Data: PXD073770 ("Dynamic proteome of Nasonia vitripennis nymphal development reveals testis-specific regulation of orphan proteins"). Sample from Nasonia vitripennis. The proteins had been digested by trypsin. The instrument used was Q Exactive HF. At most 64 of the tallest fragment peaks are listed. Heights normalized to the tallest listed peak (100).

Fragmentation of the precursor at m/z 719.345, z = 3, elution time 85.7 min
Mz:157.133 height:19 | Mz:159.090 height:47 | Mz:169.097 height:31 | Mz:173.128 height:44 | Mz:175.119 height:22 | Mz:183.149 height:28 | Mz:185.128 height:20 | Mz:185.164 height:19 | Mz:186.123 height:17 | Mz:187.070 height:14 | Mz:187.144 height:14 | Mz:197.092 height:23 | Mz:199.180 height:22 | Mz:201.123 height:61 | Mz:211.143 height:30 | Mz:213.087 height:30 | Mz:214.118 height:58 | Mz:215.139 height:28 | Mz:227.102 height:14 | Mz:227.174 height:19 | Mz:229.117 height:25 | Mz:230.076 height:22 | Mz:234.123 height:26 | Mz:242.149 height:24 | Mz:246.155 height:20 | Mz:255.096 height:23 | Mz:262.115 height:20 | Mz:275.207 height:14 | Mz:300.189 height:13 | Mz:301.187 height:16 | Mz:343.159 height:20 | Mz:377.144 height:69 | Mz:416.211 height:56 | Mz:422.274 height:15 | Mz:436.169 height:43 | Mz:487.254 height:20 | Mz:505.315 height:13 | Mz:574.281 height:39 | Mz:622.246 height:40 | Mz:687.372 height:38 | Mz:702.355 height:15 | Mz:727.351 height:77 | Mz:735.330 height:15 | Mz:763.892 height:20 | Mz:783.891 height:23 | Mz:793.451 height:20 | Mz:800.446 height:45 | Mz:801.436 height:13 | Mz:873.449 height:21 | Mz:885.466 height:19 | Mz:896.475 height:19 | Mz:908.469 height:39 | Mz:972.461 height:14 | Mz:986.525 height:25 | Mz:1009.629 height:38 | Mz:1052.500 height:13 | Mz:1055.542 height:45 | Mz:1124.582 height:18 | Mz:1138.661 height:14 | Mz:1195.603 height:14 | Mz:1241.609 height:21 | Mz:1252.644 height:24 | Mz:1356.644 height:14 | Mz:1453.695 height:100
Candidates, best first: {"VNFNDLPDWFDEELFKK": "90%"}
Elemental formula: C102H142N22O30
Calculated mass: 2155.0262 Da
Backbone bonds with an ion: 10 of 16
From protein: ER-bound oxygenase mpaB/mpaB'/Rubber oxygenase catalytic domain-containing protein (A0A7M7TDZ6)
Location: 29-45
Species: Nasonia vitripennis
Observed mass: 2155.013 Da
Order taken from the database: V1-N2, F3-D5, E12-L14
What each peak is: imm. W = 159.09; a2 = 186.12; b2-NH3 = 197.09; b2 = 214.12; y2 = 275.21; NDL internal = 343.16; FND internal = 377.14; y3 = 422.27; y11²⁺ = 727.35; y12²⁺ = 783.89; y6 = 793.45; y7 = 908.47; y8 = 1055.54; y9 = 1241.61; y10 = 1356.64; y11 = 1453.70